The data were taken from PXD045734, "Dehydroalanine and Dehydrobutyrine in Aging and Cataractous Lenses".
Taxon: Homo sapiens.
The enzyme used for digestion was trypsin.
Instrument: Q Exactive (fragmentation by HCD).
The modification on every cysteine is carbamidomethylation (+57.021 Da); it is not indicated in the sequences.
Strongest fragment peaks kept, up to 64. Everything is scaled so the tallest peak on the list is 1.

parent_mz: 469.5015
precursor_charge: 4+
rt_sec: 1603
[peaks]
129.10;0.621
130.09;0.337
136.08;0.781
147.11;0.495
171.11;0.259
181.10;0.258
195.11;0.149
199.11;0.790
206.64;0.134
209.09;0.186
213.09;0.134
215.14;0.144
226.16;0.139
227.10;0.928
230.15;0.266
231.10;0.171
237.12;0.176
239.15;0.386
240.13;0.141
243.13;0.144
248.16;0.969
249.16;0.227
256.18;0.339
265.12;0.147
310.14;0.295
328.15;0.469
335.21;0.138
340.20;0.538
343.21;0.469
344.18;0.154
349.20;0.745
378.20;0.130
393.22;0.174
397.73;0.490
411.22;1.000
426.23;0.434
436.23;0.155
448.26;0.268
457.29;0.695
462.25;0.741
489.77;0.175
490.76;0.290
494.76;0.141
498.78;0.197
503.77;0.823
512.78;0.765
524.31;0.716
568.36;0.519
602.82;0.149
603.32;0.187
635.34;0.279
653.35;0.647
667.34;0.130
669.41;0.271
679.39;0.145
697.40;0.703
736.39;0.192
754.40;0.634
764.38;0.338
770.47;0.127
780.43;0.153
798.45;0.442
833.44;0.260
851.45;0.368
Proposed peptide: VRSPKEPETPTELYTK - firm
Modified residues: none
Chemical formula: C83H135N21O28
Theoretical neutral mass: 1873.9785 Da
Error: -0.9 ppm
Cleavages seen: 13 of 15
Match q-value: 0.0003
Measured neutral mass: 1873.977 Da
Ions assigned:
| m/z | ion |
|---|---|
| 411.22 | y3+ |
| 248.16 | y2+ |
| 227.10 | int(EP) |
| 503.77 | b9-H2O++ |
| 199.11 | int(TP) |
| 136.08 | immonium Y |
| 512.78 | b9++ |
| 349.20 | b6++ |
| 462.25 | b8++ |
| 524.31 | y4+ |
| 697.40 | b6+ |
| 653.35 | y5+ |
| 754.40 | y6+ |
| 129.10 | y1-H2O+ |
| 340.20 | b6-H2O++ |
| 568.36 | b5+ |
| 147.11 | y1+ |
| 397.73 | b7++ |
| 328.15 | int(PET) |
| 343.21 | b3+ |
| 426.23 | y7++ |
| 239.15 | b2-NH3+ |
| 851.45 | y7+ |
| 256.18 | b2+ |
| 130.09 | y1-NH3+ |
| 310.14 | int(PET-H2O) |
| 635.34 | y5-H2O+ |
| 230.15 | y2-H2O+ |
| 833.44 | y7-H2O+ |
| 171.11 | int(TP-CO) |
| 181.10 | int(TP-H2O) |
| 736.39 | y6-H2O+ |
| 603.32 | b11-H2O++ M+1 |
| 209.09 | int(EP-H2O) |
| 237.12 | int(YT-CO) |
| 393.22 | y3-H2O+ |
| 231.10 | int(ET) |
| 602.82 | b11-H2O++ |
| 265.12 | int(YT) |
| 679.39 | b6-H2O+ |
| 243.13 | int(EL) |
| 215.14 | int(EL-CO) |
| 226.16 | int(PK) |
| 213.09 | int(ET-H2O) |
| 667.34 | b12-H2O++ |
| 378.20 | int(LYT) |